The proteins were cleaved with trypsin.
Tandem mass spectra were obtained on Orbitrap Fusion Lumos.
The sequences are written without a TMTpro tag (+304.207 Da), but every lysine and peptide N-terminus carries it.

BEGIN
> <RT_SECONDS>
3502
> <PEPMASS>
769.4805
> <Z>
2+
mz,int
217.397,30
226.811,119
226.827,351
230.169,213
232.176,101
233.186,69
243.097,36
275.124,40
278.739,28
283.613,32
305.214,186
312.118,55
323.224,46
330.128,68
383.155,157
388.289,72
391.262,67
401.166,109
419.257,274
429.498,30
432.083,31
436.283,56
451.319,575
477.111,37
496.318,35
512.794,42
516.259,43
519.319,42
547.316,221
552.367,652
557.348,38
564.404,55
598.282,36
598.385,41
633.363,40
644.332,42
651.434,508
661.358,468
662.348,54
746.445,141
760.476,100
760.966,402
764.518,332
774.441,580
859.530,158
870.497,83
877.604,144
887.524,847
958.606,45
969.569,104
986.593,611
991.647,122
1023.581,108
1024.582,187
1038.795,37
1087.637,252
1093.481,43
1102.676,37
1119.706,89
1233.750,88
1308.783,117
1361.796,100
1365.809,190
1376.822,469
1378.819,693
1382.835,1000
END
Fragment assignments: 887.52 = b5 | 552.37 = y2 | 986.59 = b6 | 774.44 = b4 | 451.32 = y1 | 651.43 = y3 | 661.36 = b3 | 760.97 = prec-NH3^2 | 764.52 = y4 | 419.26 = b1 | 1087.64 = b7 | 547.32 = b2 | 305.21 = tag ion | 859.53 = a5 | 877.60 = y5 | 746.45 = a4 | 991.65 = y6 | 969.57 = b6-NH3 | 760.48 = prec-H2O^2 | 1119.71 = y7 | 870.50 = b5-NH3 | 391.26 = a1 | 519.32 = a2 | 644.33 = b3-NH3 | 633.36 = a3 | 1102.68 = y7-NH3
ID: NQNLLVTK 99%
Molecular formula: C56[13C]14H122N14[15N]4O19
Share of listed intensity explained: 58%
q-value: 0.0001
Neutral mass: 1536.946 Da
Order taken from the database: none